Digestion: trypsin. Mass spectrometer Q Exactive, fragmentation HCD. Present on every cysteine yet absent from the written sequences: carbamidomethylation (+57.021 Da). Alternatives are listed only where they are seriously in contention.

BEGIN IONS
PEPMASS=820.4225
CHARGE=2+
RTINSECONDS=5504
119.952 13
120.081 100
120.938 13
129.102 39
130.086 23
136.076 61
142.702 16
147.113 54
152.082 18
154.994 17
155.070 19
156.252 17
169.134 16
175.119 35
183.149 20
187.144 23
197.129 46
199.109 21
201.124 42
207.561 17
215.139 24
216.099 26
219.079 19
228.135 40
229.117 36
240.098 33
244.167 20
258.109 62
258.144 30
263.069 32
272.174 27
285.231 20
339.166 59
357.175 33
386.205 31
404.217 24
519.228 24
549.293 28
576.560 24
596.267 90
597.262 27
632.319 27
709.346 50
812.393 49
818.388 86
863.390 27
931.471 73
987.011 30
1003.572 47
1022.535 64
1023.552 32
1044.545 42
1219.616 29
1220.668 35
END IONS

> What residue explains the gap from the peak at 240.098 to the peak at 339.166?
They sit 99.068 apart, and that matches valine (V) (residue mass 99.068).

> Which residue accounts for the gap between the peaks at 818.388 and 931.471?
The difference is 113.083, which corresponds to leucine or isoleucine (L/I), residue mass 113.084.

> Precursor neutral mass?
Using (m/z − 1.00728) × 2, the mass is 1638.830 Da.

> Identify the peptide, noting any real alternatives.
(-17.03)-QQVQELLGELDEQK - 0.99

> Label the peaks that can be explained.
147.11 = y1, 404.22 = y3, 632.32 = y5, 818.39 = y7, 931.47 = y8, 1044.55 = y9, 240.10 = b2, 339.17 = b3, 596.27 = b5, 709.35 = b6, 129.10 = y1-H2O, 130.09 = y1-NH3, 258.14 = y2-NH3, 386.21 = y3-H2O, 357.18 = internal VQE

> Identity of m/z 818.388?
The peak at m/z 818.388 belongs to y7, i.e. the last 7 residues (GELDEQK), charge 1+.